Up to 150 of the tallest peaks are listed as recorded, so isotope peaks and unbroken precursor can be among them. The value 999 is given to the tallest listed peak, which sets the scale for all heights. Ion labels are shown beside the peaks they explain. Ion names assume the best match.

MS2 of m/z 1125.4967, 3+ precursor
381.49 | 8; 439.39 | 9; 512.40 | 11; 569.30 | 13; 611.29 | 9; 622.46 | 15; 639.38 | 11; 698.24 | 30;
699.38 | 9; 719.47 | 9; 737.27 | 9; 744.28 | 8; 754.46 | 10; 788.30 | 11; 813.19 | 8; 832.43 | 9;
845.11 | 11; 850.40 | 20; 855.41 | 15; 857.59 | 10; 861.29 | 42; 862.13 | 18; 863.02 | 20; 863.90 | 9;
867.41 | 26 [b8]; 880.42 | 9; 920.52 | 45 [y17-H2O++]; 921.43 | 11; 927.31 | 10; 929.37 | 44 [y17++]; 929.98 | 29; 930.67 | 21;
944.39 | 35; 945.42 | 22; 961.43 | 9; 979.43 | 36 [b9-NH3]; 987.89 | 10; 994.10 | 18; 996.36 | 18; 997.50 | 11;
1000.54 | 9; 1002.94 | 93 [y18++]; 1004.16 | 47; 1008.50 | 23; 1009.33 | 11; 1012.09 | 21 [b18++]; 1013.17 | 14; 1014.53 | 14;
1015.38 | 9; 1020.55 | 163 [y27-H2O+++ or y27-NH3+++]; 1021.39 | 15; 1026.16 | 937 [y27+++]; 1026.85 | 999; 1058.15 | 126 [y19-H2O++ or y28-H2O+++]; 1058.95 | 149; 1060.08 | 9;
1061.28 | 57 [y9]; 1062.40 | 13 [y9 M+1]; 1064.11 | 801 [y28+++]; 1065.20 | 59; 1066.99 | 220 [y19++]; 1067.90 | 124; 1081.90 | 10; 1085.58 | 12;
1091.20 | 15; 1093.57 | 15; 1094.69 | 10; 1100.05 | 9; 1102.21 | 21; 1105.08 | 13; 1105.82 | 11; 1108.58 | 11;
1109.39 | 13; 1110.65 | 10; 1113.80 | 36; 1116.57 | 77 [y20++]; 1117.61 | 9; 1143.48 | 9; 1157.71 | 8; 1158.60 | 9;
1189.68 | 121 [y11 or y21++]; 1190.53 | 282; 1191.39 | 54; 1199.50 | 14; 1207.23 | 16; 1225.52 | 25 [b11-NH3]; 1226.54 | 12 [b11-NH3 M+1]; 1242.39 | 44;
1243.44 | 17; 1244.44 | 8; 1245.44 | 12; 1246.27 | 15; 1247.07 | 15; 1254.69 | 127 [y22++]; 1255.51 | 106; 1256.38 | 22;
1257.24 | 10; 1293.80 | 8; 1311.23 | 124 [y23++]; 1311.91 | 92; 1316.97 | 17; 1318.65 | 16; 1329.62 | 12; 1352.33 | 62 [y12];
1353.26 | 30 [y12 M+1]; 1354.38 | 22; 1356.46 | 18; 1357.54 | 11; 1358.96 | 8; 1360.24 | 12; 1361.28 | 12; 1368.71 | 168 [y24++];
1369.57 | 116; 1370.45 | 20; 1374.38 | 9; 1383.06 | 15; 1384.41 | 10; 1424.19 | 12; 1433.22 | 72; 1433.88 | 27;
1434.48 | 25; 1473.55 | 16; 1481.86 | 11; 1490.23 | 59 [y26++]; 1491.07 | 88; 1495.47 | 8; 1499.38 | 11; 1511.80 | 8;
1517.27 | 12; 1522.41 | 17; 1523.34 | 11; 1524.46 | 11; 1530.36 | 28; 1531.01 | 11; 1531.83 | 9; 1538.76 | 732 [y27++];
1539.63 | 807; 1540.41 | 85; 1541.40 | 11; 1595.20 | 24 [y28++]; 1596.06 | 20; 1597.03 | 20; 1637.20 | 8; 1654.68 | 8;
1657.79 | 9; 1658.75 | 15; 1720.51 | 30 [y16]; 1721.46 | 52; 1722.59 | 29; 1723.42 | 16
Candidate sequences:
- ANLPNEDLEFVQFHPTGIYGAGC(mmts)LMTEGC(mmts)R | 99%
Modifications: methylthio (MMTS) blocking on C23 and methylthio (MMTS) blocking on C29; Calculated monoisotopic mass: 3373.4698 Da; Precursor mass error: -0.5 ppm; Backbone bonds with an ion: 13 of 29; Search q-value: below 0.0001; Precursor neutral mass: 3373.468 Da; Order not shown by the fragments: A1-N2, N5-E6, E9-F10, P15-I18, Y19-A21, G22-R30

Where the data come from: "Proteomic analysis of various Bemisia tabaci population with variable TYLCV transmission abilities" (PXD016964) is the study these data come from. The sample comes from Bemisia tabaci. Sample details: material: whole adult insects; medium: cotton seedlings. Protein cleavage by trypsin. The data come from LTQ Orbitrap Velos. MS2 resolution: low (0.5 m/z tolerance).